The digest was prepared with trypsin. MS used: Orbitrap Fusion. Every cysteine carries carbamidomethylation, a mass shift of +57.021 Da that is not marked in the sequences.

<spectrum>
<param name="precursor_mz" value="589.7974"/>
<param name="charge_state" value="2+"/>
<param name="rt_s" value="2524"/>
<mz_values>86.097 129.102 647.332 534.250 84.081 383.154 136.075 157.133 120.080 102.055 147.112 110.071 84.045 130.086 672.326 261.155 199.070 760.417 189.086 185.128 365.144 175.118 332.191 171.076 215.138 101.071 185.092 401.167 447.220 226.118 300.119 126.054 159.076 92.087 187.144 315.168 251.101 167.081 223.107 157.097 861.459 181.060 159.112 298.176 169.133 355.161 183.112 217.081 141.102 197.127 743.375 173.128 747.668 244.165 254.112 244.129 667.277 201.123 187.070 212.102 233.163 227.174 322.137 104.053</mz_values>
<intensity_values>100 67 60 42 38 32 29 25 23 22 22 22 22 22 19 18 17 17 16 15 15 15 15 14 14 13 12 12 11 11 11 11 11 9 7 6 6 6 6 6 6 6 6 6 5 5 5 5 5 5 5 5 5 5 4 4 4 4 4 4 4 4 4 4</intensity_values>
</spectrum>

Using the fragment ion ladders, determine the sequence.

At charge 2+, a precursor m/z of 589.7974 gives a neutral mass of 1177.580 Da.

With water plus a proton (19.018) as the starting point, the y ladder from the C-terminus reads:
y1 147.112: +128.094 = K
y2 261.155: +114.043 = N
y3 332.191: +71.036 = A
y4 447.220: +115.029 = D
y5 534.250: +87.030 = S
y6 647.332: +113.082 = L/I
y7 760.417: +113.085 = L/I
y8 861.459: +101.042 = T
Subtracting the last y ion from MH+: 317.13 = possibly M + W (order not shown)

What the steps support is {317.13}TLLSDANK; they leave the rest open. Mass does not tell L from I, so L stands for either.

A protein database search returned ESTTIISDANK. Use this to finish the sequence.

317.13 = EST (calculated 317.122)
The whole peptide comes to 1177.583 Da, against 1177.580 measured.

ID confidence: 99%
Fragment ions: 84.045 is Imm-E-H2O | 84.081 is Imm-K-NH3 | 86.097 is Imm-L/I | 102.055 is a1 | 129.102 is y1-H2O | 130.086 is y1-NH3 | 147.112 is y1 | 159.076 is int. DA-CO | 173.128 is int. IS-CO | 183.112 is int. IS-H2O | 187.070 is int. DA | 187.144 is int. TI-CO | 189.086 is a2 | 197.127 is int. TI-H2O | 199.070 is b2-H2O | 201.123 is int. IS | 215.138 is int. TI | 217.081 is b2 | 227.174 is int. II | 244.129 is y2-NH3 | 261.155 is y2 | 300.119 is b3-H2O | 315.168 is y3-NH3 | 332.191 is y3 | 401.167 is b4-H2O | 447.220 is y4 | 534.250 is y5 | 647.332 is y6 | 760.417 is y7 | 861.459 is y8